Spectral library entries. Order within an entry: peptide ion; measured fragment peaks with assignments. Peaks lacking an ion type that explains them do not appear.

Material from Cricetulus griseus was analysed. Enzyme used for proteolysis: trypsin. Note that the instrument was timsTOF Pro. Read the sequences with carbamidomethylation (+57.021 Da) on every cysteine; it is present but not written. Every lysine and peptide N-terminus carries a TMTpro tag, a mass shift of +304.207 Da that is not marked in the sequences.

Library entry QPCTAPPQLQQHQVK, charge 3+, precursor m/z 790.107
* 110.072 -> 254 [immonium H];
* 405.277 -> 67 [a1+];
* 433.272 -> 362 [b1+];
* 451.320 -> 131 [y1+];
* 550.387 -> 145 [y2+];
* 564.312 -> 72 [int PPQLQ];
* 678.445 -> 187 [y3+];
* 692.370 -> 62 [int PPQLQQ];
* 815.504 -> 182 [y4+];
* 834.444 -> 64 [a5+];
* 844.426 -> 97 [b5-H2O+];
* 862.439 -> 484 [b5+];
* 943.559 -> 72 [y5+];
* 1071.622 -> 79 [y6+];
* 1409.816 -> 90 [y9+];
* 1489.847 -> 80 [y10-NH3+];
* 1506.866 -> 474 [y10+];
* 1690.863 -> 62 [b12+];
* 1818.919 -> 88 [b13+];
* 1918.995 -> 103 [y14-NH3+];
* 1936.041 -> 271 [y14+];
* 2368.301 -> 1000 [parent+]
Confidence in the match: high, 99%